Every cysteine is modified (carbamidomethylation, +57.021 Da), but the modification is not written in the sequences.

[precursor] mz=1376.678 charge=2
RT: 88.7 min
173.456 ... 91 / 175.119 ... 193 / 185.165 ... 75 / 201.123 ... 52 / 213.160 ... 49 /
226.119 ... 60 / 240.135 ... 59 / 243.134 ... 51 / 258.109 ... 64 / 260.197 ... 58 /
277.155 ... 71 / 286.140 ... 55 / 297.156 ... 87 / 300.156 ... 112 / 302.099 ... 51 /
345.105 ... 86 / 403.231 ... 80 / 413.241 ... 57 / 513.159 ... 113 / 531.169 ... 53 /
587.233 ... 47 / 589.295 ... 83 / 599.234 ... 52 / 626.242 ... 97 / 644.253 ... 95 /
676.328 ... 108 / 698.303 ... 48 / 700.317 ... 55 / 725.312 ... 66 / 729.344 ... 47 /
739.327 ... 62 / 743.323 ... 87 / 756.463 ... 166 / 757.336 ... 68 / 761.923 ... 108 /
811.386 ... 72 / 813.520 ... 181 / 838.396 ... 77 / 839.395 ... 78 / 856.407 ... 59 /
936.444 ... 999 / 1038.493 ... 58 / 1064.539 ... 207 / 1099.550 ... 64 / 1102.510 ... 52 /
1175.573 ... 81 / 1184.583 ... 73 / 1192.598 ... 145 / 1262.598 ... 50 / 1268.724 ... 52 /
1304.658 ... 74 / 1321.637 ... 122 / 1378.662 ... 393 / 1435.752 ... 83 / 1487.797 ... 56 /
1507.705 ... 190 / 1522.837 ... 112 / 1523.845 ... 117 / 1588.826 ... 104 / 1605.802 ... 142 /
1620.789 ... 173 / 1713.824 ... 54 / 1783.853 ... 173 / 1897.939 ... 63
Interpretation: LVGN(+0.98)GDGELLYLEGEQKPYSGEVER
Match confidence: 0.90
Formula: C120H186N30O44 | Monoisotopic mass: 2751.3239 Da | Intensity explained: 57% | Bonds covered: 16 of 24
Peak assignments: {"y1": 175.119, "a2": 185.165, "b2": 213.160, "internal EL": 243.134, "internal EQ": 258.109, "internal LY": 277.155, "internal GEV": 286.140, "internal GEL": 300.156, "internal DGE": 302.099, "internal GN(+0.98)GD": 345.105, "y3": 403.231, "internal GELL": 413.241, "y5": 589.295, "y6": 676.328, "b8-H2O": 725.312, "b8": 743.323, "b9-H2O": 838.396, "y7": 839.395, "b9": 856.407, "y8": 936.444, "y9": 1064.539, "y10": 1192.598, "y11": 1321.637, "y12": 1378.662, "y13": 1507.705, "y14": 1620.789, "y15": 1783.853}

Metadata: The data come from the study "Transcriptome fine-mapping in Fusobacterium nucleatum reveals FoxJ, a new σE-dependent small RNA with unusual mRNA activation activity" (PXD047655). The material is from Fusobacterium nucleatum subsp. nucleatum ATCC 23726. Sample conditions: strain: ATCC 23726; material: cells; genome: NZ_CP028109.1. Proteins were proteolysed with trypsin. Mass spectrometer: Orbitrap Fusion. Fragmentation method: HCD.